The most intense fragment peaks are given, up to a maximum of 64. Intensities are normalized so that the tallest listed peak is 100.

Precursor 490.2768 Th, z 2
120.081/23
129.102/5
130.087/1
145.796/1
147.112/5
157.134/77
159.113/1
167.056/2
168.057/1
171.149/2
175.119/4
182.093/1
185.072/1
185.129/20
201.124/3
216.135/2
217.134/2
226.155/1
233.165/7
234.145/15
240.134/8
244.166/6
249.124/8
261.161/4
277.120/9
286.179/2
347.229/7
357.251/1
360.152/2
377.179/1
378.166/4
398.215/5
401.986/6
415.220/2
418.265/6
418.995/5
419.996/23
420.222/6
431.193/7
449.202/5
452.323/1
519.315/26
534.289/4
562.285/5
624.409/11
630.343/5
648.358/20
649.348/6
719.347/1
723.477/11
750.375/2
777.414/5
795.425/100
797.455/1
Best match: AIFETALSK
ID confidence: 99%
Also possible: -
PTMs: none; Molecular formula: C45H74N10O14; Calculated monoisotopic mass: 978.5386 Da; Error: +0.5 ppm; Bonds covered: 7 of 8; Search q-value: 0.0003; From protein: Squamous cell carcinoma antigen recognized by T-cells 3 (LOC113502965, A0A7E5WJP9); Taxon: Trichoplusia ni; Precursor neutral mass: 978.539 Da; Order taken from the database: A1-I2
Fragment ions: y1 (147.112), y2 (234.145), y3 (347.229), y4 (418.265), y5 (519.315), y6 (648.358), y7 (795.425), y7++ (398.215), b2 (185.129), b5 (562.285), y1-H2O (129.102), y1-NH3 (130.087), y2-H2O (216.135), y4-NH3++ (201.124), y6-H2O (630.343), y7-H2O (777.414), a2 (157.134), a5 (534.289), internal-IF-CO (233.165), internal-FE-CO (249.124), internal-IF (261.161), internal-FE (277.120), internal-TAL (286.179), internal-FET (378.166), internal-ETAL (415.220), internal-FETA (449.202), immonium F (120.081)

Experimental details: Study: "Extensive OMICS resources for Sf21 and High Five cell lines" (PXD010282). The study covers Spodoptera frugiperda and Trichoplusia ni. Sample details: strain: High Five; material: cells; extract: tryptic peptides, high pH reversed-phase prefractionated; method: MaxQuant Andromeda peak list, HCD FTMS. Proteins were digested with trypsin. The peak lists were processed by MaxQuant, which moves fragments of known charge to their 1+ m/z.